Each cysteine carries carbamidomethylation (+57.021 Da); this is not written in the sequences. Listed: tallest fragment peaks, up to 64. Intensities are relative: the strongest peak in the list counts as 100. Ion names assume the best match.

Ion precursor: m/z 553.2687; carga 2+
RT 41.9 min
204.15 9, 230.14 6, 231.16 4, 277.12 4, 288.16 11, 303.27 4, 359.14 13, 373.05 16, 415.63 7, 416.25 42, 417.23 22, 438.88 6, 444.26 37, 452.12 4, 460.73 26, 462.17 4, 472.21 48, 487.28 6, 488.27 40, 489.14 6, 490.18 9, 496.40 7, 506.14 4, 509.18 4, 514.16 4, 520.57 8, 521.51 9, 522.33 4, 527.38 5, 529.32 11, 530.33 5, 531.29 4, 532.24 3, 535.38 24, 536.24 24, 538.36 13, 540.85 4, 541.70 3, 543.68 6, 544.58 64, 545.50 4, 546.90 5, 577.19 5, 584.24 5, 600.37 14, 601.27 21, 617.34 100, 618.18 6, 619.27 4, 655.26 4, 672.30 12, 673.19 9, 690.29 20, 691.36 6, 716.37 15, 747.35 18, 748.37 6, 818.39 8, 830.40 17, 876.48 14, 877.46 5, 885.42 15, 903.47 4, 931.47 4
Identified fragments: 544.58 -> precursor-H2O 2+ | 416.25 -> y4 | 488.27 -> b4-H2O | 690.29 -> b6 | 747.35 -> y7 or b7 | 876.48 -> y8 | 600.37 -> y6 | 359.14 -> b3 or y3 | 672.30 -> b6-H2O | 288.16 -> y2 | 529.32 -> y5 | 818.39 -> b8 | 230.14 -> b2 | 691.36 -> b6 13C | 577.19 -> b5 | 877.46 -> y8 13C | 530.33 -> y5 13C | 931.47 -> b9 | 506.14 -> b4
Rank 1: NDEM(ox)ALGALR (0.99)
Modified residues: oxidation on M4; Molecular formula: C44H76N14O17S; Monoisotopic mass: 1104.5234 Da; Precursor mass error: -0.5 ppm; Explained intensity: 36%; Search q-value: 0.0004; Protein: Ribose import binding protein RbsB (rbsB, P02925); Position in protein: 215-224; Protein's organism: Escherichia coli; Measured neutral mass: 1104.523 Da; Residues whose order the peaks leave open: N1-D2, E3-M4, G7-A8

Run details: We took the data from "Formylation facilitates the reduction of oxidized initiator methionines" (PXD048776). The sample was taken from Escherichia coli. The study asks how formylation or acetylation of initiator methionines affects their oxidation and their enzymatic reduction by methionine sulfoxide reductases. These two runs appear to be in vitro assays of a formylated MobB N-terminal substrate reduced by MsrA or by MsrB. Experimental condition: method: C18 nanoLC, Orbitrap Fusion Lumos, positive mode, DDA CID. Enzyme: trypsin. Precursor fragmentation: CID. Fragments were measured at unit resolution, so match them within 0.5 m/z.